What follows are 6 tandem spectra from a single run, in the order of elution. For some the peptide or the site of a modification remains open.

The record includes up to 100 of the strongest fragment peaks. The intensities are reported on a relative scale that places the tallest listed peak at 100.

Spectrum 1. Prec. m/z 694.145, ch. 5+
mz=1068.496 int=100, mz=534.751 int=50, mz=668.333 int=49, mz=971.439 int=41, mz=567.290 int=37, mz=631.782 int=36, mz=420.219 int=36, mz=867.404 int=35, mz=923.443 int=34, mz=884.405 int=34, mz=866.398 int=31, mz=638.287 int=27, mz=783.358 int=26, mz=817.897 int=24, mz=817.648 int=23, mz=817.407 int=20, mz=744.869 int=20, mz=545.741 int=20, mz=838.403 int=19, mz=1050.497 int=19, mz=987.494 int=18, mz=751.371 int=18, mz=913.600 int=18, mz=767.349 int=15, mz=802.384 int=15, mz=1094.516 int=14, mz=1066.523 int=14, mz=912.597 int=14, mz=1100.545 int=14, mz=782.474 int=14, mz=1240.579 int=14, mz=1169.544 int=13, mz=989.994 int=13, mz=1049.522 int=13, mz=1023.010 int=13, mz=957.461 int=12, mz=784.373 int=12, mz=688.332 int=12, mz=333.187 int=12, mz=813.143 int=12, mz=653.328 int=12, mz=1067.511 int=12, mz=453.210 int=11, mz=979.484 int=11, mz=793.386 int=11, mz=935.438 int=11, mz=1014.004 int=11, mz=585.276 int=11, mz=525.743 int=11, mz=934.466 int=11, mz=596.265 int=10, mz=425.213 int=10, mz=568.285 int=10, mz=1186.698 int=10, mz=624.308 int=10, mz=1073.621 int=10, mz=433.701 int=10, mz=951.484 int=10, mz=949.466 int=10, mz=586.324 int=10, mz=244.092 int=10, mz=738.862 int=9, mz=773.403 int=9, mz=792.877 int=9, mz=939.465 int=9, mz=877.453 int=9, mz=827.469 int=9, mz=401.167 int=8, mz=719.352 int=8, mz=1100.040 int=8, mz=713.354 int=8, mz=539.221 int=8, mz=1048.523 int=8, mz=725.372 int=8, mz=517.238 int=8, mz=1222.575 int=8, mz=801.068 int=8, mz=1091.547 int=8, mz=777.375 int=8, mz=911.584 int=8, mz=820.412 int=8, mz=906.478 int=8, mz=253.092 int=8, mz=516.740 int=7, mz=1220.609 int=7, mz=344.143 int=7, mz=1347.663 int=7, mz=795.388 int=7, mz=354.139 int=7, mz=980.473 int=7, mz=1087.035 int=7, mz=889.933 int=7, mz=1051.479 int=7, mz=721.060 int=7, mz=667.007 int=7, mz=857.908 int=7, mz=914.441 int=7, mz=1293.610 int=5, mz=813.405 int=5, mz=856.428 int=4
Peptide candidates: no confident match

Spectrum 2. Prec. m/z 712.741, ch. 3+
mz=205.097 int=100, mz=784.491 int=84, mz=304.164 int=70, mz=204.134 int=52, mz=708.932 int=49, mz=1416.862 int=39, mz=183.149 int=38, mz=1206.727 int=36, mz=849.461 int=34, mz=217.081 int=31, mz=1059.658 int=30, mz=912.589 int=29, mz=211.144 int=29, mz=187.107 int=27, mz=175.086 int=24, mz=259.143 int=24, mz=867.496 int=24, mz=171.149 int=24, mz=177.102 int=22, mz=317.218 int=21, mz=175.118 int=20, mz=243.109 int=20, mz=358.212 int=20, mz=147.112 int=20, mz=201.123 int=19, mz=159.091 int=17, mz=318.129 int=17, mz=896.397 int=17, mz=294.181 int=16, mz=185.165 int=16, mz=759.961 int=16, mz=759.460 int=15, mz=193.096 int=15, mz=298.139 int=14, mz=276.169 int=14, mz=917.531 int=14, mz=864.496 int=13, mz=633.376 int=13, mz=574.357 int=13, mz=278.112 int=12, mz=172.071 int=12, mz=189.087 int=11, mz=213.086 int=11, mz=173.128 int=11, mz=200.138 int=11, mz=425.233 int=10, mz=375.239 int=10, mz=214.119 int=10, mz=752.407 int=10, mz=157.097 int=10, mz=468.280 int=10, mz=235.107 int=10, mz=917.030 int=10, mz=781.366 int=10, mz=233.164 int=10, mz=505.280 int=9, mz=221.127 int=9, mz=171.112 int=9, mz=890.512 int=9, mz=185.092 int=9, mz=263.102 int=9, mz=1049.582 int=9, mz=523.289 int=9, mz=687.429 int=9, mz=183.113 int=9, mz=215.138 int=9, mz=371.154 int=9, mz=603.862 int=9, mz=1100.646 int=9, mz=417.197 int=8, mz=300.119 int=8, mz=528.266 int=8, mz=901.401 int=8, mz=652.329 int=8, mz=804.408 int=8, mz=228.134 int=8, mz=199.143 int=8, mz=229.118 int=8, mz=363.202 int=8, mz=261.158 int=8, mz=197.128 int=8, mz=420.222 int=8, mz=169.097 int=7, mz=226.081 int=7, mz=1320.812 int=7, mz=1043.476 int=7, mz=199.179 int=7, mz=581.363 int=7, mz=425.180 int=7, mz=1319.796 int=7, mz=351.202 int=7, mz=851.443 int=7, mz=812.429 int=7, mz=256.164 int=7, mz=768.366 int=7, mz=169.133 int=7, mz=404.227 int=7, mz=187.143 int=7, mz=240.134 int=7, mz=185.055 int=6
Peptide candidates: unidentified

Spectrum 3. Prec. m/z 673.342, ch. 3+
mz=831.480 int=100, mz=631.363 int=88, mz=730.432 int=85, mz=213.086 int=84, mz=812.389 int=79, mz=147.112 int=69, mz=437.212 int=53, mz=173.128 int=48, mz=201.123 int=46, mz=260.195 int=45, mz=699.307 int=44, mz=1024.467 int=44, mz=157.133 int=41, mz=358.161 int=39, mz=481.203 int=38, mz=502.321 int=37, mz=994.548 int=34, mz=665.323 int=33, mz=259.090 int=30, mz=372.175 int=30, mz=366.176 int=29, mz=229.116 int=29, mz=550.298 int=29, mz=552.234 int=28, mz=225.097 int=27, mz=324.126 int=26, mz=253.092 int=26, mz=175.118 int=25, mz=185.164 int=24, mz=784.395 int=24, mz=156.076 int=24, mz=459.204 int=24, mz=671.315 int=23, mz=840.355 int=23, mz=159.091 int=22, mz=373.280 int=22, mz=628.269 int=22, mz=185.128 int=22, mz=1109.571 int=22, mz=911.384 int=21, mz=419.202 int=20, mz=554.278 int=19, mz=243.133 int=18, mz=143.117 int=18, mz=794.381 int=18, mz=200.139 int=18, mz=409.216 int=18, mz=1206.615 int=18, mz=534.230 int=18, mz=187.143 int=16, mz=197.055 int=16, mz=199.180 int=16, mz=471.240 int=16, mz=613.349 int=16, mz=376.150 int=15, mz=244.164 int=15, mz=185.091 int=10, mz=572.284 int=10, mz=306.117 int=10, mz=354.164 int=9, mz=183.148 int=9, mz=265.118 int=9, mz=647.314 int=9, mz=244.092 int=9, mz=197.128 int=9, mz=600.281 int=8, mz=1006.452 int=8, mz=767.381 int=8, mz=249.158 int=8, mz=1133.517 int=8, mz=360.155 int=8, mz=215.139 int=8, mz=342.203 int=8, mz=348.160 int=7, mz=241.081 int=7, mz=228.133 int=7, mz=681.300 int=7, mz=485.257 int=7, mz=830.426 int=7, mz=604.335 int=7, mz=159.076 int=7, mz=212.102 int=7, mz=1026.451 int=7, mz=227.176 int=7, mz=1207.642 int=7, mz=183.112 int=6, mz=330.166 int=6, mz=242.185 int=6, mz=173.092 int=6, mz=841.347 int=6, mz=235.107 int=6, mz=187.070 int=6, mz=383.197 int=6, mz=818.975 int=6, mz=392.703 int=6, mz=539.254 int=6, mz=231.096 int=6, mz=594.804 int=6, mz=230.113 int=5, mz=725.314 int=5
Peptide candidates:
#1 IAN(+0.98)HIDFPDYTVEELLK (98%)
Identified fragments: 147.11 is y(1) | 260.20 is y(2) | 373.28 is y(3) | 187.14 is y(3)^2 | 502.32 is y(4) | 631.36 is y(5) | 730.43 is y(6) | 831.48 is y(7) | 994.55 is y(8) | 1109.57 is y(9) | 1206.62 is y(10) | 185.13 is b(2) | 437.21 is b(4) | 550.30 is b(5) | 665.32 is b(6) | 812.39 is b(7) | 1024.47 is b(9) | 242.19 is y(2)-18 | 613.35 is y(5)-18 | 594.80 is y(10)-18^2 | 419.20 is b(4)-18 | 647.31 is b(6)-18 | 794.38 is b(7)-18 | 1006.45 is b(9)-18 | 157.13 is a(2) | 409.22 is a(4) | 784.40 is a(7) | 159.08 is int(AN(+0.98)-28) | 173.13 is int(TV-28) | 183.11 is int(TV-18) | 185.09 is int(PD-28) | 187.07 is int(AN(+0.98)) | 199.18 is int(LL-28) | 201.12 is int(TV) | 213.09 is int(PD) | 215.14 is int(EL-28) | 225.10 is int(N(+0.98)H-28) | 227.18 is int(LL) | 229.12 is int(ID) | 231.10 is int(EE-28) | 241.08 is int(EE-18) | 243.13 is int(EL) | 253.09 is int(N(+0.98)H) | 259.09 is int(EE) | 265.12 is int(YT) | 324.13 is int(AN(+0.98)H) | 330.17 is int(TVE) | 354.16 is int(EEL-18) | 358.16 is int(VEE) | 360.16 is int(DFP) | 366.18 is int(N(+0.98)HI) | 372.18 is int(EEL) | 376.15 is int(PDY) | 459.20 is int(TVEE) | 471.24 is int(VEEL) | 481.20 is int(N(+0.98)HID) | 485.26 is int(EELL)

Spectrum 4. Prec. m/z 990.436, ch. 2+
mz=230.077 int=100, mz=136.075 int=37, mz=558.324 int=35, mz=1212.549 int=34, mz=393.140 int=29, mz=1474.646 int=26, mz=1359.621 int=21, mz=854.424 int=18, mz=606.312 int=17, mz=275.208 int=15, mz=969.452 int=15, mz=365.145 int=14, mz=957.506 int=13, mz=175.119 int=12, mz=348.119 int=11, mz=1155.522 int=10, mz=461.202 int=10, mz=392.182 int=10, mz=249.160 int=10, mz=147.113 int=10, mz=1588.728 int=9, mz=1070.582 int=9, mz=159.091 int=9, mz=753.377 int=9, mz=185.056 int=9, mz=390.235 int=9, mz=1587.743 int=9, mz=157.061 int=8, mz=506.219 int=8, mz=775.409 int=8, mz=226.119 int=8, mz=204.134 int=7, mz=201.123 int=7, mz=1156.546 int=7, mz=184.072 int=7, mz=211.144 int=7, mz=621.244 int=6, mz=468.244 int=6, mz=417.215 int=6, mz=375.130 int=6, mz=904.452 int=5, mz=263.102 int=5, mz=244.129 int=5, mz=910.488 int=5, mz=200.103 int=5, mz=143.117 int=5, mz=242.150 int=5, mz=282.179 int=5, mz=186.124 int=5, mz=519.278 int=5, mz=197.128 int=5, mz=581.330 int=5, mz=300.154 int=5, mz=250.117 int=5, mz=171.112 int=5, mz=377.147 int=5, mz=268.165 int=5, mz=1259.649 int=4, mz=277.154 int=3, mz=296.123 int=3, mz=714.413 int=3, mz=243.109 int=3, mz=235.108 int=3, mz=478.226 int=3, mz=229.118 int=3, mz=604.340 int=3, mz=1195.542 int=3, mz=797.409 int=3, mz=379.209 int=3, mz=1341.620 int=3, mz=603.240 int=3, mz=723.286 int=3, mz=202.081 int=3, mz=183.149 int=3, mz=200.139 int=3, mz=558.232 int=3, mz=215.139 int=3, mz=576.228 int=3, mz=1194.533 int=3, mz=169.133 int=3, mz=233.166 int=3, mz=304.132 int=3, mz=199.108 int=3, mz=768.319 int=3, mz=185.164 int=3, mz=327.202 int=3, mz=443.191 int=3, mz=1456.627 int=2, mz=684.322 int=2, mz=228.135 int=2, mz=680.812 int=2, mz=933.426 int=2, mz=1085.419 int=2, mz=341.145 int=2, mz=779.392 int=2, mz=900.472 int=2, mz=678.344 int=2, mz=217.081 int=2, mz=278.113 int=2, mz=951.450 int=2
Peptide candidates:
#1 NN(+0.98)YLDFGWDTFSEDKK (60%)
#2 N(+0.98)NYLDFGWDTFSEDKK (40%)
The peaks do not settle the modification site.
Identified fragments (top candidate): 147.11 is y(1) | 275.21 is y(2) | 390.24 is y(3) | 519.28 is y(4) | 606.31 is y(5) | 753.38 is y(6) | 854.42 is y(7) | 969.45 is y(8) | 1155.52 is y(9) | 1212.55 is y(10) | 1359.62 is y(11) | 1474.65 is y(12) | 1587.74 is y(13) | 230.08 is b(2) | 393.14 is b(3) | 768.32 is b(6) | 951.45 is y(8)-18 | 1194.53 is y(10)-18 | 1341.62 is y(11)-18 | 1456.63 is y(12)-18 | 375.13 is b(3)-18 | 603.24 is b(5)-18 | 202.08 is a(2) | 365.15 is a(3) | 201.12 is int(LD-28) | 217.08 is int(DT) | 229.12 is int(LD) | 235.11 is int(FS) | 244.13 is int(DK) | 249.16 is int(YL-28) | 263.10 is int(DF) | 277.15 is int(YL) | 392.18 is int(N(+0.98)YL) | 136.08 is immonium Y | 159.09 is immonium W | 1195.54 is y(10)-18 M+1

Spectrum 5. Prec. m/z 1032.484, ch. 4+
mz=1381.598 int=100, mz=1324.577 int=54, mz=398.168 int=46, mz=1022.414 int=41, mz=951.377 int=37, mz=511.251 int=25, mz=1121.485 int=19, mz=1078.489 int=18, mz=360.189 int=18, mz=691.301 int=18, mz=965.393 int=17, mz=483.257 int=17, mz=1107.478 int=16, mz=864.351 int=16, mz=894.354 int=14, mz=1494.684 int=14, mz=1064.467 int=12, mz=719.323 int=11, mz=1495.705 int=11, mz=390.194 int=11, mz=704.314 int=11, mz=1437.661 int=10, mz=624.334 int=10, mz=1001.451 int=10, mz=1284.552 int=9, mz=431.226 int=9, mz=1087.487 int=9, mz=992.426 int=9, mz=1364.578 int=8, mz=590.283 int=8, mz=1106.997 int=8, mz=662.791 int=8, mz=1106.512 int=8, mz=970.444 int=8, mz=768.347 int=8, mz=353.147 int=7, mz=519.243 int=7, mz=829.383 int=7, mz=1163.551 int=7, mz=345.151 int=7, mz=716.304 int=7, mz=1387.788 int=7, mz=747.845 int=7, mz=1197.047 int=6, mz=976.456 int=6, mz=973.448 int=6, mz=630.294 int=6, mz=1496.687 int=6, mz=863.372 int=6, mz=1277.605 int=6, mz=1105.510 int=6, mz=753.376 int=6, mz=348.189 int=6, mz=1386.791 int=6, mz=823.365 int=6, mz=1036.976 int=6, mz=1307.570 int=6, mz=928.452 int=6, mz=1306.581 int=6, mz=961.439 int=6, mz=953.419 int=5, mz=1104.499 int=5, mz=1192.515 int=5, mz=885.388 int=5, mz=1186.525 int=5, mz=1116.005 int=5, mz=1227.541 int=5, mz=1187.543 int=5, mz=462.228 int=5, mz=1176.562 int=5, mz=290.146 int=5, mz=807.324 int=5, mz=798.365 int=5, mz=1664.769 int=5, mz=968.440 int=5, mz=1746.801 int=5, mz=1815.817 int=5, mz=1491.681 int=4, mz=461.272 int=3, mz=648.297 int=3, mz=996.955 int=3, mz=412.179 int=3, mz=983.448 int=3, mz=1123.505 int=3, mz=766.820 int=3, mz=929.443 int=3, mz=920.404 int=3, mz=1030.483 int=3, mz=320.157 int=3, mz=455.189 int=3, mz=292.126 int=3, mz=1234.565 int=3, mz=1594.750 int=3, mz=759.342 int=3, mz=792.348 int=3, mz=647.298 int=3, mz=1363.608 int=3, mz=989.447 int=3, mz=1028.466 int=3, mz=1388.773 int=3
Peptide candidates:
#1 YAYIIENDGFTEKAEAEGATFAAAVLPYVASC(+57.02)NAED(+57.02)AK (65%)
#2 YAYIIENDGFTEKAEAEGATFAAAVLPYVASC(+57.02)NAE(+57.02)DAK (5%)
The peaks do not settle the modification site.
Identified fragments (top candidate): 390.19 is y(3) | 519.24 is y(4) | 590.28 is y(5) | 704.31 is y(6) | 864.35 is y(7) | 951.38 is y(8) | 1022.41 is y(9) | 1121.49 is y(10) | 1284.55 is y(11) | 1381.60 is y(12) | 691.30 is y(12)^2 | 1494.68 is y(13) | 747.85 is y(13)^2 | 1664.77 is y(15) | 398.17 is b(3) | 511.25 is b(4) | 624.33 is b(5) | 753.38 is b(6) | 1186.53 is b(10) | 1815.82 is b(16) | 1001.45 is b(18)^2 | 1036.98 is b(19)^2 | 1087.49 is b(20)^2 | 1363.61 is y(12)-18 | 1364.58 is y(12)-17 | 1028.47 is b(19)-17^2 | 1078.49 is b(20)-18^2 | 1187.54 is b(22)-18^2 | 483.26 is a(4) | 290.15 is int(FAA) | 320.16 is int(ATF) | 348.19 is int(AYI) | 360.19 is int(PYV) | 431.23 is int(PYVA) | 461.27 is int(AYII)

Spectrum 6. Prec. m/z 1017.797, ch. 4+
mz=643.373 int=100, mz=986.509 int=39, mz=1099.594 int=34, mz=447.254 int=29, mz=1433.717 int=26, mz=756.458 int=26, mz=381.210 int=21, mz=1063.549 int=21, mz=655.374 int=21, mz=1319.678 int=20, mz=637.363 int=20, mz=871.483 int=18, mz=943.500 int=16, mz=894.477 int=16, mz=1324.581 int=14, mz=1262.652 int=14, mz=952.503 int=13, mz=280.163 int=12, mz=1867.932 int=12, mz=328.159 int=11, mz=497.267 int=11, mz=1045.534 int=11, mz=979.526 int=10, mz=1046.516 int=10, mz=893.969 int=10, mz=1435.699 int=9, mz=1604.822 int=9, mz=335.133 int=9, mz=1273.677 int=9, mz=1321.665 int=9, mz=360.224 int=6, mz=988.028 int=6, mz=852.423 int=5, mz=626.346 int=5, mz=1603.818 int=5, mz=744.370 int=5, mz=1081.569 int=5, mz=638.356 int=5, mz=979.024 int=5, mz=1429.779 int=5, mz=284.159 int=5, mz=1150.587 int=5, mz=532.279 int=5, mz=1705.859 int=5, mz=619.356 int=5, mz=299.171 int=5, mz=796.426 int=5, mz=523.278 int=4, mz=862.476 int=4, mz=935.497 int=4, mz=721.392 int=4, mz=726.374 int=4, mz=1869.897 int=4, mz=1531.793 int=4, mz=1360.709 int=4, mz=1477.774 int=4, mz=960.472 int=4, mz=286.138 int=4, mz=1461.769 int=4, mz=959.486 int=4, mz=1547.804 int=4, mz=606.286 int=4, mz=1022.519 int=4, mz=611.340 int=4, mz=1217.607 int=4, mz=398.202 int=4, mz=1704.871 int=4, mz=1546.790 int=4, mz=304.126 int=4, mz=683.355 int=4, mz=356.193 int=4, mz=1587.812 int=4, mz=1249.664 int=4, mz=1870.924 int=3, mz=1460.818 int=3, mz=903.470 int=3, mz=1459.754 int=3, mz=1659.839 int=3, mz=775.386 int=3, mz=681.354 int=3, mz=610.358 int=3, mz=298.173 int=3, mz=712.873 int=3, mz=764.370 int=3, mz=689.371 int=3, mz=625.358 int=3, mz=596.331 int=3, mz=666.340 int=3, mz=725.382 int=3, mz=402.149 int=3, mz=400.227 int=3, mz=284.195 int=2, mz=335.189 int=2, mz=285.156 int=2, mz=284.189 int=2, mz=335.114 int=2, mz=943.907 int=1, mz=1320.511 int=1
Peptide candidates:
#1 E(+57.02)VLKQPQNSPLSVAQQVALIYTGINGYLDDLPVSNVK (35%)
#2 (+57.02)-EVLKQPQNSPLSVAQQVALIYTGINGYLDDLPVSNVK (35%)
The peaks do not settle the modification site.
Identified fragments (top candidate): 360.22 is y(3) | 447.25 is y(4) | 643.37 is y(6) | 756.46 is y(7) | 871.48 is y(8) | 986.51 is y(9) | 1099.59 is y(10) | 1262.65 is y(11) | 1319.68 is y(12) | 1433.72 is y(13) | 1546.79 is y(14) | 1603.82 is y(15) | 1704.87 is y(16) | 1867.93 is y(17) | 286.14 is b(2) | 655.37 is b(5) | 952.50 is b(17)^2 | 988.03 is b(18)^2 | 625.36 is y(6)-18 | 626.35 is y(6)-17 | 381.21 is b(3)-18 | 637.36 is b(5)-18 | 862.48 is b(7)-18 | 1063.55 is b(9)-18 | 532.28 is b(9)-18^2 | 1273.68 is b(11)-18 | 1360.71 is b(12)-18 | 681.35 is b(12)-17^2 | 1531.79 is b(14)-17 | 893.97 is b(16)-18^2 | 943.50 is b(17)-18^2 | 979.02 is b(18)-18^2 | 280.16 is int(SPL-18) | 284.16 is int(PVS) | 284.20 is int(VAL) | 285.16 is int(GIN) | 298.17 is int(SPL) | 299.17 is int(VAQ) | 328.16 is int(AQQ) | 335.13 is int(NGY) | 356.19 is int(QQV) | 398.20 is int(PVSN) | 497.27 is int(PVSNV) | 894.48 is b(16)-18^2 M+1 | 979.53 is b(18)-18^2 M+1 | 1547.80 is y(14) M+1 | 1604.82 is y(15) M+1

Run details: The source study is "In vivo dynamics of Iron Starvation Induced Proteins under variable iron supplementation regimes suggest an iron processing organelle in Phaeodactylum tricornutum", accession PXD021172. Taxonomy: Phaeodactylum tricornutum. The peptides result from digestion with trypsin. Spectra from Q Exactive Plus.